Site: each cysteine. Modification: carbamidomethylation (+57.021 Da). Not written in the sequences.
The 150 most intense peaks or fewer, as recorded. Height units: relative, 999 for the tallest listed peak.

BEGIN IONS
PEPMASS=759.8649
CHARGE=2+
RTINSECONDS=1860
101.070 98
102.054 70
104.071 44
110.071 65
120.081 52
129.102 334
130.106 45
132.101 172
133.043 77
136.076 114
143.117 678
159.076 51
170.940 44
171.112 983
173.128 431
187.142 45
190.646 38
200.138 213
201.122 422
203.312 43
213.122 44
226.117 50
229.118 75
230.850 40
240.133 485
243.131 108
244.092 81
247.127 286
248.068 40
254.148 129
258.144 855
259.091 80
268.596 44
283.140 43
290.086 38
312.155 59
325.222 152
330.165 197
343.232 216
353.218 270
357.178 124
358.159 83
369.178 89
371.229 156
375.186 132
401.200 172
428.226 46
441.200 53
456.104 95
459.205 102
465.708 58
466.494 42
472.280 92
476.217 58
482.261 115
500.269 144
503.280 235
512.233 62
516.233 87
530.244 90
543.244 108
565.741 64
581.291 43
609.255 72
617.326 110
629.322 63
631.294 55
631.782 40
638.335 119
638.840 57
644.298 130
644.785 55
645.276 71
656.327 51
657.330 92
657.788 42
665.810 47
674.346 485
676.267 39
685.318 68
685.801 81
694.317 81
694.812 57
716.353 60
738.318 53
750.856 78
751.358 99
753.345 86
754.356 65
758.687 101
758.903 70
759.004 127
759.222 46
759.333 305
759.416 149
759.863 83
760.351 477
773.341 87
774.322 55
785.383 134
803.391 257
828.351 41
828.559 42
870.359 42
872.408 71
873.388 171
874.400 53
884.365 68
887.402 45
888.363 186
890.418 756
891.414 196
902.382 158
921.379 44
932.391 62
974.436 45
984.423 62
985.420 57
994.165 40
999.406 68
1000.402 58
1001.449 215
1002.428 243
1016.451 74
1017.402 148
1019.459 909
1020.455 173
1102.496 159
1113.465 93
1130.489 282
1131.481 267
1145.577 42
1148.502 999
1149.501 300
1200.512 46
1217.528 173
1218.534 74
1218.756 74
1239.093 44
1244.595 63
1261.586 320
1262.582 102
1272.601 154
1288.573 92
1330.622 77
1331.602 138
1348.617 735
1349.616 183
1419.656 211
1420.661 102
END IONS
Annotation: 132.101 -> y1 +L; 247.127 -> y2 +D; 375.186 -> y3 +Q; 503.280 -> y4 +K; 617.326 -> y5 +N; 674.346 -> y6 +G; 803.391 -> y7 +E; 890.418 -> y8 +S; 1019.459 -> y9 +E; 1148.502 -> y10 +E; 1261.586 -> y11 +L; 631.294 -> y11++; 1348.617 -> y12 +S; 1419.656 -> y13 +A; 171.112 -> b2 +VA; 258.144 -> b3 +S; 371.229 -> b4 +L; 500.269 -> b5 +E; 1016.451 -> b10; 1272.601 -> b12 +KQ; 694.317 -> b13++ +D; 229.118 -> y2-H2O; 357.178 -> y3-H2O; 358.159 -> y3-NH3; 785.383 -> y7-H2O; 872.408 -> y8-H2O; 873.388 -> y8-NH3; 1001.449 -> y9-H2O; 1002.428 -> y9-NH3; 1130.489 -> y10-H2O; 1331.602 -> y12-NH3; 665.810 -> y12-H2O++; 240.133 -> b3-H2O; 353.218 -> b4-H2O; 482.261 -> b5-H2O; 685.318 -> b13-H2O++; 685.801 -> b13-NH3++; 143.117 -> a2; 343.232 -> a4; 750.856 -> prec-H2O++; 751.358 -> prec-NH3++; 759.863 -> prec++; 159.076 -> internal AS; 173.128 -> internal SL-CO; 201.122 -> internal SL; 243.131 -> internal LE; 244.092 -> internal QD; 259.091 -> internal EE; 312.155 -> internal SLE-H2O; 330.165 -> internal SLE; 401.200 -> internal ASLE; 428.226 -> internal GNKQ; 459.205 -> internal SLEE; 101.070 -> Imm-Q; 102.054 -> Imm-E; 891.414 -> y8 M+1; 1020.455 -> y9 M+1; 1149.501 -> y10 M+1; 1262.582 -> y11 M+1; 1349.616 -> y12 M+1; 1420.661 -> y13 M+1
Peptide matches:
1) VASLEESEGNKQDL | very high
Mods: none | Molecular formula: C62H103N17O27 | Precursor error: -3.7 ppm | Bond coverage: 13 of 13 | Order taken from the database: none

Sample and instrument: Sample source (organism): Homo sapiens. Fragmentation type: HCD.